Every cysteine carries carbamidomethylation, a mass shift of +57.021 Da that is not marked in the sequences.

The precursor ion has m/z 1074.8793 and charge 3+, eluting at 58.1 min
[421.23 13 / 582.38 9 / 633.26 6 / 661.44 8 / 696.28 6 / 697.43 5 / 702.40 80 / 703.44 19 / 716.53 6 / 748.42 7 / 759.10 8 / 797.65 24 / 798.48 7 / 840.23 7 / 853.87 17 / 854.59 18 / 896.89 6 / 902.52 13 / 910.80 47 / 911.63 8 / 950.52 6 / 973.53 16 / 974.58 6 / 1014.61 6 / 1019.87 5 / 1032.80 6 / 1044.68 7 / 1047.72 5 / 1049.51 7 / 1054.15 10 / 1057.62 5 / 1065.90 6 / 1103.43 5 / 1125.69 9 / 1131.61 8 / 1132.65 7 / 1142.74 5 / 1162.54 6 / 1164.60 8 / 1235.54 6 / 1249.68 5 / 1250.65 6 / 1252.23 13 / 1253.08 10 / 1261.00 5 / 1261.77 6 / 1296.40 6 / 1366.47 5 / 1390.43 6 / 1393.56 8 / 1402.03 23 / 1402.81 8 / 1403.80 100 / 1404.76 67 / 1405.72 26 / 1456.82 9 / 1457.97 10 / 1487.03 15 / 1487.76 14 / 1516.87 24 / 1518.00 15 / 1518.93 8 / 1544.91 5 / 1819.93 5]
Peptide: VVFVHNYNVSPAEHIIPAADVSEQISMAGK
P(correct): 0.90
PTMs: none | Chemical formula: C144H224N38O44S | Theoretical neutral mass: 3221.6179 Da | Explained intensity: 57% | Backbone bonds with an ion: 11 of 29 | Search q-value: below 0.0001 | Residues the ladder does not order: V1-H5, N6-N8, V9-S10, P11-E13, P17-A18, S22-K30
Identified fragments:
- b5+, 582.38
- y14++, 702.40
- y7-H2O+, 716.53
- y15++, 759.10
- b14++, 797.65
- b15++, 853.87
- b16++, 910.80
- y9+, 950.52
- b8+, 973.53
- b8+ M+1, 974.58
- y20++, 1032.80
- a9+, 1044.68
- y10+, 1049.51
- y22++, 1125.69
- b10-NH3+, 1142.74
- y11+, 1164.60
- y12+, 1235.54
- y14+, 1403.80
- y14+ M+1, 1404.76
- b13+, 1456.82
- y15+, 1516.87
- y15+ M+1, 1518.00
- b16+, 1819.93

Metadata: The sample material stems from Cutibacterium granulosum DSM 20700. Proteins were cut into peptides with trypsin. Peptides were fragmented with CID and the spectra were recorded on Orbitrap Fusion Lumos. Fragments were measured at unit resolution, so match them within 0.5 m/z.